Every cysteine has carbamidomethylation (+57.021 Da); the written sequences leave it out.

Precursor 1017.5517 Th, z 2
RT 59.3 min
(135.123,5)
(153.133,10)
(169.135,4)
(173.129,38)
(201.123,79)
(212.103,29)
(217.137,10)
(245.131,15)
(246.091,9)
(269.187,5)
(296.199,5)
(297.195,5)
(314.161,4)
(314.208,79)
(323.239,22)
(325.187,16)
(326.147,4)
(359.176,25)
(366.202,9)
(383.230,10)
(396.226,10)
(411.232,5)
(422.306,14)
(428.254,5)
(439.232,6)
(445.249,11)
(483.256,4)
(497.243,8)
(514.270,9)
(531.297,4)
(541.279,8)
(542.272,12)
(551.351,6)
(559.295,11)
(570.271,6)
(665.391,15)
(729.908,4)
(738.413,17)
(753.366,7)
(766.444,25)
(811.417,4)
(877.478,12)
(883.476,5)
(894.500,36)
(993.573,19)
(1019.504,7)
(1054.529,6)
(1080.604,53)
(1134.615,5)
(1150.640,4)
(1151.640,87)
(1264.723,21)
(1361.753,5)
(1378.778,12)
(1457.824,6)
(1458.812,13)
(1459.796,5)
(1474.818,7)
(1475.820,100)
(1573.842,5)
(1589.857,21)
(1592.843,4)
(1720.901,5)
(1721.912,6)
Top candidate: TVLMNPNIASVQTNEVGLK[+6.0201] (0.99)
Mods: a heavy SILAC label on K19
Elemental formula: C81[13C]6H150N24O29S
Calculated mass: 2033.0923 Da
Precursor mass error: -1.7 ppm
Explained intensity: 88%
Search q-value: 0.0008
From protein: Carbamoyl-phosphate synthase [ammonia], mitochondrial (Cps1, Q8C196)
Residues: 459-477
Order not fixed by the main ion series: T1-V2, G17-L18
Fragment matches:
153.133  y1
323.239  y3
422.306  y4
551.351  y5
665.391  y6
766.444  y7
894.500  y8
993.573  y9
1080.604  y10
1151.640  y11
1264.723  y12
1378.778  y13
1475.820  y14
738.413  y14++
1589.857  y15
1720.901  y16
201.123  b2
314.208  b3
445.249  b4
559.295  b5
883.476  b8
135.123  y1-H2O
877.478  y8-NH3
1134.615  y11-NH3
1361.753  y13-NH3
1457.824  y14-H2O
729.908  y14-NH3++
296.199  b3-H2O
541.279  b5-H2O
542.272  b5-NH3
753.366  b7-NH3
173.129  a2
531.297  a5
212.103  internal NP
217.137  internal LM-CO
245.131  internal LM
246.091  internal MN
325.187  internal PNI
326.147  internal NPN
359.176  internal LMN
396.226  internal PNIA
439.232  internal NPNI
483.256  internal PNIAS
1721.912  y16 M+1

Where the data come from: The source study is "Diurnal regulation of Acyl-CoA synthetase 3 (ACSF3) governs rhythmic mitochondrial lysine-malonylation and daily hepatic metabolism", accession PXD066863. Sample origin: Mus musculus. Conditions of this sample: material: liver; genotype: Acsf3 knockdown (sh-Acsf3); time: 21 hour; extract: anti-malonyl-lysine antibody enrichment; spike-in: heavy SILAC liver reference mix. enzyme=trypsin. Tandem mass spectra were obtained on Orbitrap Exploris 480 by means of HCD fragmentation.